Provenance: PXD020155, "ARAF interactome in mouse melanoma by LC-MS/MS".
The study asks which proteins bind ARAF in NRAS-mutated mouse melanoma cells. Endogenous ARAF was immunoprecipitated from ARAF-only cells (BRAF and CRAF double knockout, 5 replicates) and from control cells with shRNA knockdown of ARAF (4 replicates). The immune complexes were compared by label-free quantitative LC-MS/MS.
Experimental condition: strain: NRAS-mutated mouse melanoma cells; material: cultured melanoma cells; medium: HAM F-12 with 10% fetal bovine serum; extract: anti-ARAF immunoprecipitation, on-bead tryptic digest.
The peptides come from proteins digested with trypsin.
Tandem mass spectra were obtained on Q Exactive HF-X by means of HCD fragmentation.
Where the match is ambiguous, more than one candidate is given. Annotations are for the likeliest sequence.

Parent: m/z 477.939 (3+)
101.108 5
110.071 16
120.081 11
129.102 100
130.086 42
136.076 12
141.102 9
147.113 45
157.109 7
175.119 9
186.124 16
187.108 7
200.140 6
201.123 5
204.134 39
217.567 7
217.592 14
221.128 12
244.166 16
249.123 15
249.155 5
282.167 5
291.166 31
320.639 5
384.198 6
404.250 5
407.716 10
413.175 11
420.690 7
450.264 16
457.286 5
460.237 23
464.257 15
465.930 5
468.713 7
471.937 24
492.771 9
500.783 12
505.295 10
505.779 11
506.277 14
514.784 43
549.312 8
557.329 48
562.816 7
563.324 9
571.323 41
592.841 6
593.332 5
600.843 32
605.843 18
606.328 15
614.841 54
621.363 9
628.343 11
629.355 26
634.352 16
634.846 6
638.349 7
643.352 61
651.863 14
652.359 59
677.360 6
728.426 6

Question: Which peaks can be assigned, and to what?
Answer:
101.108 → K immonium
129.102 → y1-H2O+
130.086 → y1-NH3+
147.113 → y1+
186.124 → y2-H2O+
187.108 → y2-NH3+
201.123 → int. LS
204.134 → y2+
291.166 → y3+
384.198 → b4-H2O+
404.250 → y4+
407.716 → b8++
464.257 → b9++
471.937 → p-H2O+++
505.295 → y5+
505.779 → b10-H2O++
506.277 → b10-NH3++
514.784 → b10++
562.816 → b11-NH3++
571.323 → b11++
605.843 → b12-H2O++
606.328 → b12-NH3++
614.841 → b12++
629.355 → b6+
634.352 → b13-H2O++
634.846 → b13-NH3++
638.349 → y13++
643.352 → b13++

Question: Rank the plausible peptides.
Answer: RASSARANITLSGK (secure)